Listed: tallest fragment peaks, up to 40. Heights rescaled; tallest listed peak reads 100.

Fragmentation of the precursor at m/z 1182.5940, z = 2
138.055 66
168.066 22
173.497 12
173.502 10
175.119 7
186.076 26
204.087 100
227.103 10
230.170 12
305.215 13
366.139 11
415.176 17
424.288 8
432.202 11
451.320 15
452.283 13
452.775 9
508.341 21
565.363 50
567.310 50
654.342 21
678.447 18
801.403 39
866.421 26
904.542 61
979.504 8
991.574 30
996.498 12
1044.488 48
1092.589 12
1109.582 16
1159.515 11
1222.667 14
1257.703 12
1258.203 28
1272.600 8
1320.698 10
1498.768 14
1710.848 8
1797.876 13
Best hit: (+304.21)-FDSPDLLLDAGDQAGLPC(+57.02)R [99%]
PTMs: a TMTpro tag on the N-terminus and carbamidomethylation on C18
Formula: C96[13C]7H163N25[15N]2O34S
Share of listed intensity explained: 38%
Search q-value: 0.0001
Protein: F-box/WD repeat-containing protein 5 (Fbxw5, Q4KLI9)
Residues: 260-278
Precursor neutral mass: 2363.173 Da
Peak assignments: 175.119 = y1, 432.202 = y3, 801.403 = y7, 1044.488 = y10, 1159.515 = y11, 1272.600 = y12, 1498.768 = y14, 1710.848 = y16, 1797.876 = y17, 452.283 = b1, 567.310 = b2, 654.342 = b3, 866.421 = b5, 979.504 = b6, 1092.589 = b7, 1320.698 = b9, 415.176 = y3-NH3, 424.288 = a1, 305.215 = cleaved tag

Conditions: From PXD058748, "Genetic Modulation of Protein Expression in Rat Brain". The sample was taken from Rattus norvegicus. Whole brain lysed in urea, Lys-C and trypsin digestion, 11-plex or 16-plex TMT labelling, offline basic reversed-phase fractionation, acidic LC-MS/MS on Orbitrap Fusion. Conditions of this sample: material: whole brain. Digestion was done with trypsin. Fragmentation was carried out by HCD, with Orbitrap Fusion as the instrument.